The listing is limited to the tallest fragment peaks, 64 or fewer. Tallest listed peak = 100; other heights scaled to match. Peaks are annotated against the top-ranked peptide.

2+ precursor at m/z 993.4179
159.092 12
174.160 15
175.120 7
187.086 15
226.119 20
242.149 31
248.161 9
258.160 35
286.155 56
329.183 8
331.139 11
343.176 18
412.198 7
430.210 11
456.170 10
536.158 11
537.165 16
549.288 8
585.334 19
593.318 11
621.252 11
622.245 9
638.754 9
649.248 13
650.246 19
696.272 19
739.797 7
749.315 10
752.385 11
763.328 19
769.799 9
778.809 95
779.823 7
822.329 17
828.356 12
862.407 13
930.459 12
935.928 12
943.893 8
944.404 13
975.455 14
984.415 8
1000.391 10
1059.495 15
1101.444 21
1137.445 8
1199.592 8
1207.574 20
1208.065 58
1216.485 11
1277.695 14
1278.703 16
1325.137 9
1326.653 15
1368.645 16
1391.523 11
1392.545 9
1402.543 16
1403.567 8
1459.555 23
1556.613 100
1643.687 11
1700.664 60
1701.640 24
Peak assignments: imm(W) = 159.092; a2 = 258.160; b2 = 286.155; internal WGS = 331.139; b3 = 343.176; b4-H2O = 412.198; b4 = 430.210; internal PGGED = 456.170; y14-H2O++ = 769.799; y14++ = 778.809; b15++ = 779.823; y15++ = 822.329; y6 = 828.356; y17++ = 943.893; prec-H2O++ = 984.415; y8 = 1000.391; y9 = 1101.444; y10 = 1216.485; y12 = 1402.543; y13 = 1459.555; y14 = 1556.613; y16 = 1700.664
Best candidate: VWGSPGGEDTGDRDEFDF [0.90]
Monoisotopic mass: 1984.8075 Da
Precursor error: +6.9 ppm
Backbone bonds with an ion: 11 of 17
Measured neutral mass: 1984.821 Da
Order not shown by the fragments: G7-E8, G11-D12, R13-E15, F16-F18

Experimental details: Sample: Cricetulus griseus. Experimental condition: strain: CHO-K1 (monoclonal antibody producing); material: cells; medium: SFM-II; treatment: 37 °C (no shift). Digested with trypsin. Recorded with HCD fragmentation (instrument: Orbitrap Eclipse).